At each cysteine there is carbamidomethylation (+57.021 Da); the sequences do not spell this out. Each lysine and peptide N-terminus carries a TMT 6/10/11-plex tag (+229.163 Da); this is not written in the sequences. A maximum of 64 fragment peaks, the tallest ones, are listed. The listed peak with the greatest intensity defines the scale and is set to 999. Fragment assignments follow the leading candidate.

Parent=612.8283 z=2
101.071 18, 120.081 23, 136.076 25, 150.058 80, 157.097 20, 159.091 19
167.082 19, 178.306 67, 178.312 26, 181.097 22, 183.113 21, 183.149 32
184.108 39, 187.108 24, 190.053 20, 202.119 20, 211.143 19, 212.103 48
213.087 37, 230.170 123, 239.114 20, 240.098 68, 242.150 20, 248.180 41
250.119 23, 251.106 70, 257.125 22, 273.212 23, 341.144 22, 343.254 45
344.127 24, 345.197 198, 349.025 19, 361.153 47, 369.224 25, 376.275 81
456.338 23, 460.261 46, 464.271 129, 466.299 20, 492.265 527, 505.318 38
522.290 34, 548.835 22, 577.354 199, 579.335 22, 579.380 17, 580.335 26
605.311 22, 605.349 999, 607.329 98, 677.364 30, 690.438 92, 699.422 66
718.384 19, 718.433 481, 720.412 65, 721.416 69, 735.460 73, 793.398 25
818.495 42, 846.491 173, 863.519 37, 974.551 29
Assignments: 150.058 = y(1); 251.106 = y(2); 345.197 = b(1); 492.265 = b(2); 605.349 = b(3); 718.433 = b(4); 846.491 = b(5); 974.551 = b(6); 361.153 = y(3)-H2O; 464.271 = a(2); 577.354 = a(3); 690.438 = a(4); 818.495 = a(5); 242.150 = int LQ; 257.125 = int QQ; 101.071 = immonium Q; 120.081 = immonium F; 230.170 = intact tag
Peptide matches:
1. DFLLQQTM [confident]
Mods: only the fixed ones
Elemental formula: C52[13C]4H90N11[15N]O16S
Calculated mass: 1223.6423 Da
Bonds covered: 7 of 7
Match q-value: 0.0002
From protein: Lactoylglutathione lyase (Glo1, Q9CPU0)
Position in protein: 29-36
Organism: Mus musculus
Neutral mass: 1223.642 Da
Cleavage: one end was not made by the enzyme
Order taken from the database: none

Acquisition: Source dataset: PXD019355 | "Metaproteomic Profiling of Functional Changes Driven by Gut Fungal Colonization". The sample material stems from Mus musculus. Protease: trypsin. Spectra were recorded on Orbitrap Fusion Lumos using HCD fragmentation.